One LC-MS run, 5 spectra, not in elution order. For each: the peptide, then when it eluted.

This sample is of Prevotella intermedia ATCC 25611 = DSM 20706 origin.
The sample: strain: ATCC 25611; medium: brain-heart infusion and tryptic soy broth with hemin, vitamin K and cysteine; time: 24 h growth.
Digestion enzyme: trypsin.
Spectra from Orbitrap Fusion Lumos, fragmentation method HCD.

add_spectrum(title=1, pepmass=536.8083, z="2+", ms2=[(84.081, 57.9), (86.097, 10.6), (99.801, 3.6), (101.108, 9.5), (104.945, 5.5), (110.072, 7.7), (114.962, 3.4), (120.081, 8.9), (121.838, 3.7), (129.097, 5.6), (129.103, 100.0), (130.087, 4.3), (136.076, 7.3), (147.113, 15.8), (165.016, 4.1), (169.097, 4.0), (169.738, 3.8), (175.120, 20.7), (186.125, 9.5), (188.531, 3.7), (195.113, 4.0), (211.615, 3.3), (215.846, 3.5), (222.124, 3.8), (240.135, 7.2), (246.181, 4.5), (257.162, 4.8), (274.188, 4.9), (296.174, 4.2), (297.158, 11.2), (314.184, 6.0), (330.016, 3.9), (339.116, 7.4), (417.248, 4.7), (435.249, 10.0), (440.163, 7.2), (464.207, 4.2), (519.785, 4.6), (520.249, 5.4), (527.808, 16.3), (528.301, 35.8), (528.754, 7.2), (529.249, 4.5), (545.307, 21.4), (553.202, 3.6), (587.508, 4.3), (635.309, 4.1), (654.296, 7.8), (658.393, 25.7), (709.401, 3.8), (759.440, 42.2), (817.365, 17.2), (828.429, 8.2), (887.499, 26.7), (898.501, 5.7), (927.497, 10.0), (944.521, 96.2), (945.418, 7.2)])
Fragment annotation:
y8	944.52
imm K-NH3	84.08
y6	759.44
prec-NH3++	528.30
y7	887.50
y5	658.39
y4	545.31
y1	175.12
prec-H2O++	527.81
b3-NH3	297.16
imm L/I	86.10
y8-NH3	927.50
y7-H2O++	435.25
a1	101.11
b2	186.13
b3	314.18
b8	898.50
y2	274.19
y2-NH3	257.16
y3	417.25
b3-H2O	296.17
b2-NH3	169.10
Proposed peptide: KGQTLQE(me)VR
Reliability: 0.90
tR = 21.9 min

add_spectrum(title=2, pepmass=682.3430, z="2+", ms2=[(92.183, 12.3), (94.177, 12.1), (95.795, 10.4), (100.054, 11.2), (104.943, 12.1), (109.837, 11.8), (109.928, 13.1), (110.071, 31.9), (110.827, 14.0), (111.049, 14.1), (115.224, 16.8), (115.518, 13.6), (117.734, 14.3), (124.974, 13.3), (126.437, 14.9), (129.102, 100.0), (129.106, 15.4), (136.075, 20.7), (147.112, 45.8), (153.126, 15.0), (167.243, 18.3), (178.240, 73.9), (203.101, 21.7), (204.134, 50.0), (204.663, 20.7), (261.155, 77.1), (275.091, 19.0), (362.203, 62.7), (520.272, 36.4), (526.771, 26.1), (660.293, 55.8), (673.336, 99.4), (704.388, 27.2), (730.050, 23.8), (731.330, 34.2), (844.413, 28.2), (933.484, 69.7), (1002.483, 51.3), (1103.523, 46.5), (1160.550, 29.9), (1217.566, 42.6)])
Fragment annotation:
y1-H2O	129.10
prec-H2O++	673.34
y3	261.16
y4	362.20
b6	660.29
b10	1002.48
y2	204.13
b11	1103.52
y1	147.11
b13	1217.57
y6	520.27
b7	731.33
b12	1160.55
b8	844.41
y8	704.39
Proposed peptide: RTETGDALSATGGK
Reliability: 0.99
tR = 21.1 min

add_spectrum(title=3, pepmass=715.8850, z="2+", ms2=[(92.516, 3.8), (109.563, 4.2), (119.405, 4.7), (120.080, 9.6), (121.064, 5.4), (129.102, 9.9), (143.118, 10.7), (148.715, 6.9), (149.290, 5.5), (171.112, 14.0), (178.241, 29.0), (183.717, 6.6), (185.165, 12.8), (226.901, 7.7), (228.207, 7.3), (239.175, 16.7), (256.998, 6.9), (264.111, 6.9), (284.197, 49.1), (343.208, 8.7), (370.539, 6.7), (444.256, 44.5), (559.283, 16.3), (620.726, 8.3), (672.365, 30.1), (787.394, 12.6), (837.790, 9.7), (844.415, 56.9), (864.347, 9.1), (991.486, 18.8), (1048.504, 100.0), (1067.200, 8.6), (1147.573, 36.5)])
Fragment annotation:
y10	1048.50
y8	844.42
b3	284.20
y4	444.26
y11	1147.57
y6	672.37
y9	991.49
y5	559.28
b2	171.11
y7	787.39
a2	143.12
imm F	120.08
y3	343.21
Proposed peptide: GLIVGFGN(deam)LDTPAR
Reliability: 0.99
tR = 49.5 min

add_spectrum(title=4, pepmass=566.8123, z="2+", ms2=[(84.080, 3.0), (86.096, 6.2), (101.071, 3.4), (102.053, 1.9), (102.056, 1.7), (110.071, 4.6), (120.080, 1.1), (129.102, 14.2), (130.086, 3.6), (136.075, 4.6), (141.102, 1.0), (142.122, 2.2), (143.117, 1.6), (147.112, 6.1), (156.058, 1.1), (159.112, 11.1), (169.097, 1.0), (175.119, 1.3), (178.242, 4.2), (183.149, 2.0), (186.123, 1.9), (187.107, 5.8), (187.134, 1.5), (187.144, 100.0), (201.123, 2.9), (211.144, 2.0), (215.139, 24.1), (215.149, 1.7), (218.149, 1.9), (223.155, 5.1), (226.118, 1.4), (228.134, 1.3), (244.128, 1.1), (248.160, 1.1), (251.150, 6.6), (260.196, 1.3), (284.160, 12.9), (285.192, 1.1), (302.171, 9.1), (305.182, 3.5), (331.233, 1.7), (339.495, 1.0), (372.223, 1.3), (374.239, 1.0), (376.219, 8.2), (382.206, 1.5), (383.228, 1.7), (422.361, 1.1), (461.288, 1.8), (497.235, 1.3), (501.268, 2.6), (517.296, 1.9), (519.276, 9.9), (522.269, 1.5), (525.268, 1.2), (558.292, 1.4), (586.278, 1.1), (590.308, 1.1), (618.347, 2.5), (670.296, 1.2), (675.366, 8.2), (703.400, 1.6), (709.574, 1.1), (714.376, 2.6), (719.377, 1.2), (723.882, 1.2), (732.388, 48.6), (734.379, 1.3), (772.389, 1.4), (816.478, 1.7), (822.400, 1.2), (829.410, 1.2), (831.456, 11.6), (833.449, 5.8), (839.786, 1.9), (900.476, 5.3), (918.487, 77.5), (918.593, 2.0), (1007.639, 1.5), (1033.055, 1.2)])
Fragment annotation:
a2	187.14
y10	918.49
y8	732.39
b2	215.14
y1-H2O	129.10
b3-H2O	284.16
y9	831.46
internal SV-CO	159.11
y5	519.28
b3	302.17
y7	675.37
y4	376.22
imm L/I	86.10
y1	147.11
internal SV	187.11
y10-H2O	900.48
y1-NH3	130.09
y3	305.18
imm K-NH3	84.08
internal IS	201.12
y5-H2O	501.27
y8-H2O	714.38
y6	618.35
b4-H2O	383.23
internal SVG-H2O	226.12
y2	248.16
internal SVG	244.13
internal SV-H2O	169.10
Proposed peptide: TISVGGVE(me)AGTK
Reliability: 0.90
tR = 31.6 min

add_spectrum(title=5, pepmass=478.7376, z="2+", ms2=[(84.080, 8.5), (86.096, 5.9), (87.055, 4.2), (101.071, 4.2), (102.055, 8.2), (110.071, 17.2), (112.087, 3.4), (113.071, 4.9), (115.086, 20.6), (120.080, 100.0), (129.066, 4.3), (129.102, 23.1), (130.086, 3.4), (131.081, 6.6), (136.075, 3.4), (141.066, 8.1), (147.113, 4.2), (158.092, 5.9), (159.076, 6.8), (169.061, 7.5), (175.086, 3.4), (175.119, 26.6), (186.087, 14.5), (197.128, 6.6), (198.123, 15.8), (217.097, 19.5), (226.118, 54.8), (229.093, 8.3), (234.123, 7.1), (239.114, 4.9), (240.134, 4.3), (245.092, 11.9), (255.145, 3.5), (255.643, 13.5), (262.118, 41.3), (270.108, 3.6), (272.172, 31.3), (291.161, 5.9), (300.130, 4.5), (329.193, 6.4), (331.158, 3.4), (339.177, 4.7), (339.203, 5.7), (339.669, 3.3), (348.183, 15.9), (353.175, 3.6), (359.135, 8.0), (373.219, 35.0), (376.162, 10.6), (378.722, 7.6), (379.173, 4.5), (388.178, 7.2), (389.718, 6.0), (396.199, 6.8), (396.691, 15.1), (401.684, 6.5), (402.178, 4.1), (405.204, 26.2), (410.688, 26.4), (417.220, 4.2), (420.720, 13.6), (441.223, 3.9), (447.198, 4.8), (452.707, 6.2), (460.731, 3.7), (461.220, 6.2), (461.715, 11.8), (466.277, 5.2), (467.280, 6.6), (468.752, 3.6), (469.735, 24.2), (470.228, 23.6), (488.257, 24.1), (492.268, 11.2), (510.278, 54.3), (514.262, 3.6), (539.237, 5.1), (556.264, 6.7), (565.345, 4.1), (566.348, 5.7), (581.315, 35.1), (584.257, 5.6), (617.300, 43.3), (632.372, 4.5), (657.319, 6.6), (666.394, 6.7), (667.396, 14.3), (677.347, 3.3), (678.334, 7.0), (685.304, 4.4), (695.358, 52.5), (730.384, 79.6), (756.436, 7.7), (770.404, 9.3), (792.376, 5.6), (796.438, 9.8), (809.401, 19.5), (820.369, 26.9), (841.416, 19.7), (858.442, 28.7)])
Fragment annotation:
imm F	120.08
y4	510.28
y6	695.36
b2	262.12
y5	581.32
y3	373.22
y2	272.17
y1	175.12
y7++	405.20
prec-H2O++	469.74
prec-NH3++	470.23
y7	809.40
imm H	110.07
y6++	348.18
y7-NH3++	396.69
internal NA	186.09
y4++	255.64
b2-NH3	245.09
y4-H2O	492.27
b3	376.16
internal NN	229.09
b3-NH3	359.14
a2	234.12
y6-NH3	678.33
y7-H2O++	396.20
a5	556.26
y1-NH3	158.09
y5++	291.16
y7-NH3	792.38
b5	584.26
internal HT	239.11
b4	447.20
y6-H2O++	339.18
internal NNA	300.13
b6	685.30
imm N	87.06
y2-NH3	255.15
imm R-NH3	112.09
y6-H2O	677.35
y6-NH3++	339.67
Proposed peptide: FNNAHTPR
Reliability: 0.99
tR = 18.1 min